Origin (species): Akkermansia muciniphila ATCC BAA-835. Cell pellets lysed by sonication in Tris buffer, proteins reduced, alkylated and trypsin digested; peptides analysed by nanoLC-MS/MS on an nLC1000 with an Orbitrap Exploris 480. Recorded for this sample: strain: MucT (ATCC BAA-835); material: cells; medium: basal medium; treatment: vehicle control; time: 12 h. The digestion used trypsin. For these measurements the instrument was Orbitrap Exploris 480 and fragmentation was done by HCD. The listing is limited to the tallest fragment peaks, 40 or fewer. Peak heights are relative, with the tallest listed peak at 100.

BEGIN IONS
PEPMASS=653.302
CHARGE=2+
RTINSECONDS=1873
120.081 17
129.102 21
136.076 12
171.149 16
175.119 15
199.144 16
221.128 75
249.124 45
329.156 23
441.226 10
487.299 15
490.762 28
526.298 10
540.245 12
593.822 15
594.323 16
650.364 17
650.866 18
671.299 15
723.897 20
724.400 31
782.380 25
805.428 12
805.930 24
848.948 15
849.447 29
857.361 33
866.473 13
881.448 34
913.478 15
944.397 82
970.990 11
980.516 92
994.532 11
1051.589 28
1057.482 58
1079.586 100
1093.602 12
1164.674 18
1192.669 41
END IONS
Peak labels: 175.119: y1 +R | 671.299: y5 | 857.361: y7 +GE | 944.397: y8 +S | 1057.482: y9 +L | 249.124: b2 +TF | 221.128: a2 | 120.081: immonium F | 136.076: immonium Y
Candidate peptides:
1. TFLSGEAMYMR, secure
Matched intensity: 32%
Bond coverage: 5 of 10
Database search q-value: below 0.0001
Observed mass: 1304.589 Da
Stretches of unproven order: T1-F2, G5-E6, A7-M10